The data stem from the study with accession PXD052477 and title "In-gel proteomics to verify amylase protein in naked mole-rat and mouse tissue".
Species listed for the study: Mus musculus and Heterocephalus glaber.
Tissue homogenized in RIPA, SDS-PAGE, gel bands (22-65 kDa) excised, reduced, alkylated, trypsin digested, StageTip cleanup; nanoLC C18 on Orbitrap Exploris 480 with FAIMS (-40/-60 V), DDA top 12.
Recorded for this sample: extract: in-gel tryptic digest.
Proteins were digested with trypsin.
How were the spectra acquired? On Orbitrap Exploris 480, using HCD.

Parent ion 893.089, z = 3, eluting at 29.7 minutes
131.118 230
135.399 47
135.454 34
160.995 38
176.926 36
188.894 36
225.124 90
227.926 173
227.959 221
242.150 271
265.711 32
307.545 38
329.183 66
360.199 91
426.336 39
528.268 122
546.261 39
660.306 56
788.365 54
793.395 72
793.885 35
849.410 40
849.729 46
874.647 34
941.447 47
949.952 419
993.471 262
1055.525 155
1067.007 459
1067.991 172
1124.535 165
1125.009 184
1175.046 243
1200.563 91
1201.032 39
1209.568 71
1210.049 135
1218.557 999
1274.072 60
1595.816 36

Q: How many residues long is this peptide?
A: A total of 25 residues.

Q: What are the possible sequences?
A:
1. LQSTDFSPSERETGSPGLQNGEGQR, probability 99%

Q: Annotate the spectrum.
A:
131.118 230 unassigned
135.399 47 unassigned
135.454 34 unassigned
160.995 38 unassigned
176.926 36 unassigned
188.894 36 unassigned
225.124 90 b2-NH3
227.926 173 unassigned
227.959 221 unassigned
242.150 271 b2
265.711 32 unassigned
307.545 38 unassigned
329.183 66 b3
360.199 91 y3
426.336 39 unassigned
528.268 122 y10++
546.261 39 y5
660.306 56 y6
788.365 54 y7
793.395 72 y15++
793.885 35 unassigned
849.410 40 unassigned
849.729 46 unassigned
874.647 34 unassigned
941.447 47 y9-NH3
949.952 419 y18++
993.471 262 y19++
1055.525 155 y10
1067.007 459 y20++
1067.991 172 unassigned
1124.535 165 unassigned
1125.009 184 unassigned
1175.046 243 y22++
1200.563 91 unassigned
1201.032 39 unassigned
1209.568 71 unassigned
1210.049 135 y23-NH3++
1218.557 999 y23++
1274.072 60 y24-NH3++
1595.816 36 unassigned

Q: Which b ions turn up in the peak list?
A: b2 and b3.

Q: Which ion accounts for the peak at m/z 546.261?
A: mz=546.261; ion=y5; description=the last 5 residues (GEGQR), charge 1+

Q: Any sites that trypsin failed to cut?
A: 1, after R11.

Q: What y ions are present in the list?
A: y3, y5, y6, y7, y10, y15, y18, y19, y20, y22 and y23.